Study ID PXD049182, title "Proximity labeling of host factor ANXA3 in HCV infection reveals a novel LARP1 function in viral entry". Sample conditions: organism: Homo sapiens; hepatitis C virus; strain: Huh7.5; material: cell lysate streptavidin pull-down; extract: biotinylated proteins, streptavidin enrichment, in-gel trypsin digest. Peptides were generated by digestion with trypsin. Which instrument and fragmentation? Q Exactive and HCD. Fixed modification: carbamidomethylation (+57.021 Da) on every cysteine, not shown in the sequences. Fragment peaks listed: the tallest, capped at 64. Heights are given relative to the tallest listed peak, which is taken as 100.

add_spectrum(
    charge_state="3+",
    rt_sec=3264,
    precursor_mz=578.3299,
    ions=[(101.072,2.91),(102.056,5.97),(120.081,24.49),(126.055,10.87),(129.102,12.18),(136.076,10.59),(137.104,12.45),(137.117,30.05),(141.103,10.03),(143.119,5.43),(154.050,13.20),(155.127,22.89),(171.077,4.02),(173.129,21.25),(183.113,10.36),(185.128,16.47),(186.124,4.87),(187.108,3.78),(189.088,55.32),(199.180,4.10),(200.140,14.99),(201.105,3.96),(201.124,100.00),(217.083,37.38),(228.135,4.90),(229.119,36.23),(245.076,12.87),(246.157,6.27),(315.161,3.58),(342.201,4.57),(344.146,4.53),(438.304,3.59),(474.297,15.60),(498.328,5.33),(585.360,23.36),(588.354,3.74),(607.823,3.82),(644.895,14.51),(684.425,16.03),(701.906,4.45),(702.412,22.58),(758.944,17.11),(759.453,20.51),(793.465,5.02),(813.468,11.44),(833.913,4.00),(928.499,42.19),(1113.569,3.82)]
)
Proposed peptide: SEIDLLDIR[+10.0083]TEFK[+8.0142]K[+8.0142] (99%)
Monoisotopic mass: 1731.9617 Da | Share of listed intensity explained: 35% | Bonds covered: 7 of 13 | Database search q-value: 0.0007 | Protein: Annexin A3 (ANXA3, P12429) | Position in protein: 280-293
Annotation:
| m/z | ion |
|---|---|
| 155.13 | y1+ +K[+8.0142] |
| 438.30 | y3+ +FK[+8.0142] |
| 474.30 | y7++ |
| 588.35 | y9++ +LD |
| 644.90 | y10++ +L |
| 702.41 | y11++ +D |
| 758.94 | y12++ +I |
| 217.08 | b2+ +SE |
| 137.12 | y1-H2O+ |
| 189.09 | a2+ |
| 342.20 | int. IDL |
| 102.06 | E immonium |
| 120.08 | F immonium |